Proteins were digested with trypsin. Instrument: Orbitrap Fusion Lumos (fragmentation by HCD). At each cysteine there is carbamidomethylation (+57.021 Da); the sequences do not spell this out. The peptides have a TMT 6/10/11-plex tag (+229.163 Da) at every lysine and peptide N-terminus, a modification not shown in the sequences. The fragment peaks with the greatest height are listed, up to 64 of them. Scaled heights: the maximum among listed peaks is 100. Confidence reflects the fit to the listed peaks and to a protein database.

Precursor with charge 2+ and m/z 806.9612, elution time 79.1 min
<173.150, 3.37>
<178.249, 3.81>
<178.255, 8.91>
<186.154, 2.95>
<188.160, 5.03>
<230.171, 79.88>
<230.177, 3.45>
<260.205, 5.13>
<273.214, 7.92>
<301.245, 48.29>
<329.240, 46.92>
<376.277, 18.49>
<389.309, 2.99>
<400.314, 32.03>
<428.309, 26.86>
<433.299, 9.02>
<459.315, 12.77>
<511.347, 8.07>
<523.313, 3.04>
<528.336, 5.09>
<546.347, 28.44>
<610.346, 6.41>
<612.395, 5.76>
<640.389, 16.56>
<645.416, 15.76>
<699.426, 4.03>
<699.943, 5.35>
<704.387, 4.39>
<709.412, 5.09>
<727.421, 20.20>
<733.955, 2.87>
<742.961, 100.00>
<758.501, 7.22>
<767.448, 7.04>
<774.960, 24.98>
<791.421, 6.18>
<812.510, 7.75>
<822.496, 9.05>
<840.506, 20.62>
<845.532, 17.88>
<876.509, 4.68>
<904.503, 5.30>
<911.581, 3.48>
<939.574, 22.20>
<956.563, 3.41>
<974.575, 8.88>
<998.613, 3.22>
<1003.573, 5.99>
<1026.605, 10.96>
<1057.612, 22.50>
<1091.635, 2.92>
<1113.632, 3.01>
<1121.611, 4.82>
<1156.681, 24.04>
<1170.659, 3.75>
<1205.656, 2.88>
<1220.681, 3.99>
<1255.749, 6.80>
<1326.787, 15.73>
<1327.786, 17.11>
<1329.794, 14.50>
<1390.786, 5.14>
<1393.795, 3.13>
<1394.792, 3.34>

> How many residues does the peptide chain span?
10 amino acid residues.

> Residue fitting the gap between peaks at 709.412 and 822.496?
Observed difference: 113.084. Matching residue: leucine or isoleucine (L/I). Residue mass: 113.084.

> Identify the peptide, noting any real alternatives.
VVM(+15.99)ESLVSM(+15.99)K [99%]

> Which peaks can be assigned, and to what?
230.17 whole tag; 301.25 a1; 329.24 b1; 400.31 a2; 546.35 y3-CH4SO; 428.31 b2; 774.96 parent-CH4SO++; 939.57 b7-CH4SO; 840.51 b6-CH4SO; 727.42 b5-CH4SO; 376.28 y1; 845.53 y6-CH4SO; 640.39 b4-CH4SO; 645.42 y4-CH4SO; 459.32 y2-CH4SO; 1026.61 b8-CH4SO; 822.50 y5; 974.58 y7-CH4SO; 511.35 b3-CH4SO; 758.50 y5-CH4SO; 610.35 y3; 791.42 b5; 1003.57 b7; 904.50 b6; 709.41 y4; 1121.61 y8-CH4SO; 876.51 a6; 704.39 b4; 1220.68 y9-CH4SO; 523.31 y2

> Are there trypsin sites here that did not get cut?
No.

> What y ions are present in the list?
y1, y2, y3, y4 and y5.

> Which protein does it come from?
Delta-aminolevulinic acid dehydratase (Dhaf_3351, B8G2L9), residues 293 to 302.

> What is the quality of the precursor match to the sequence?
A theoretical m/z of 806.9564 puts the error at +6.0 ppm.